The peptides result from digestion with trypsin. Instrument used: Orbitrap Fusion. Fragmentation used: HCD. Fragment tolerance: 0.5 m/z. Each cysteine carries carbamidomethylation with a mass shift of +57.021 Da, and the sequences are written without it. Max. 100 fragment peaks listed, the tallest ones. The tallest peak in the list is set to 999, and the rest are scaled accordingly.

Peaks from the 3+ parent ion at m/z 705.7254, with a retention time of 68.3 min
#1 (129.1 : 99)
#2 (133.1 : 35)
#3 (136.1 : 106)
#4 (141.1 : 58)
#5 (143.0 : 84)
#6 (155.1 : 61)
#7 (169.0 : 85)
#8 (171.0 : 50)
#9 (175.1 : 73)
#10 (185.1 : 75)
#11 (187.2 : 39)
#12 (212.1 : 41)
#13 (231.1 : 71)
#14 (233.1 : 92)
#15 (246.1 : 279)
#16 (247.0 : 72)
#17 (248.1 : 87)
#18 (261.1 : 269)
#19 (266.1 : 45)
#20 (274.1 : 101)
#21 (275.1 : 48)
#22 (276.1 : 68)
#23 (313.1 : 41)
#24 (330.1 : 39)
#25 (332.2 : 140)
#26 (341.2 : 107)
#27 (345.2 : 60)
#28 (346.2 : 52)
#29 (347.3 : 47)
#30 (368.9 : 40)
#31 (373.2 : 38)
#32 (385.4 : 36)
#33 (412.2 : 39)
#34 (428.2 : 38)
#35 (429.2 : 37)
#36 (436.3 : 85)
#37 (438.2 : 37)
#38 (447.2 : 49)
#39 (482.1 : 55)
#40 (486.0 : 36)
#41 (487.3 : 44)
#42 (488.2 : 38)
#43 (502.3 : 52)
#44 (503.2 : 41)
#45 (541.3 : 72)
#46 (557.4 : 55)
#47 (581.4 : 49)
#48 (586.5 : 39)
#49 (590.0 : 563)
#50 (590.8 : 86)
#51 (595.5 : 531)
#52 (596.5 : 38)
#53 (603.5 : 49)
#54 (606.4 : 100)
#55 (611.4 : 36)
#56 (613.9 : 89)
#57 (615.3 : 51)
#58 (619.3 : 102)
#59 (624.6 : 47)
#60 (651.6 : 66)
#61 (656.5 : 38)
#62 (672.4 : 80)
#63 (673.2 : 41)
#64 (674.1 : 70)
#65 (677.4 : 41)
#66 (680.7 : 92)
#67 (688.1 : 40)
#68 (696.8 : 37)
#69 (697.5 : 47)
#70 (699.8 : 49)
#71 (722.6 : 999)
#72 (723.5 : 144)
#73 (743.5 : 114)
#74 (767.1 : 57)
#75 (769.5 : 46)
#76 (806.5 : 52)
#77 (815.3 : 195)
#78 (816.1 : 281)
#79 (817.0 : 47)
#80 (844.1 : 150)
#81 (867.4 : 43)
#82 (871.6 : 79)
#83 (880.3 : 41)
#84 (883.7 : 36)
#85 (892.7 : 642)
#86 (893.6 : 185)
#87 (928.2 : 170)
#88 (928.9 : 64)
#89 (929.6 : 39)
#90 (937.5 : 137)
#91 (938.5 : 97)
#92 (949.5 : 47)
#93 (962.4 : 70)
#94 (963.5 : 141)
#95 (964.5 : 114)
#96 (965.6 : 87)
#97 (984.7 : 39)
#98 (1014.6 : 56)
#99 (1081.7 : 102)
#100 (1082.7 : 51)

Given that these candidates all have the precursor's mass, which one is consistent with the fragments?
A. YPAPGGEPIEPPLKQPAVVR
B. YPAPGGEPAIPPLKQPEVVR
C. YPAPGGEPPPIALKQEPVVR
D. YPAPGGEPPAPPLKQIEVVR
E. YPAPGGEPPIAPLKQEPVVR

D, which is YPAPGGEPPAPPLKQIEVVR. b and y ions matched to peaks: 19 for A, 20 for B, 19 for C, 26 for D and 18 for E.

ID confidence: confident, 99%
What each peak is: 136.1 (immonium Y) | 175.1 (y1) | 233.1 (a2) | 261.1 (b2) | 274.1 (y2) | 332.2 (b3) | 373.2 (y3) | 436.3 (y7++) | 502.3 (y4) | 590.0 (y10++) | 595.5 (y17+++) | 613.9 (b13-H2O++) | 615.3 (y5) | 619.3 (y18+++) | 672.4 (b7) | 674.1 (y12++) | 722.6 (y13++) | 743.5 (y6) | 769.5 (b8) | 815.3 (y15++) | 844.1 (y16++) | 871.6 (y7) | 892.7 (y17++) | 928.2 (y18++) | 937.5 (b10) | 938.5 (b10 M+1) | 984.7 (y8) | 1081.7 (y9) | 1082.7 (y9 M+1)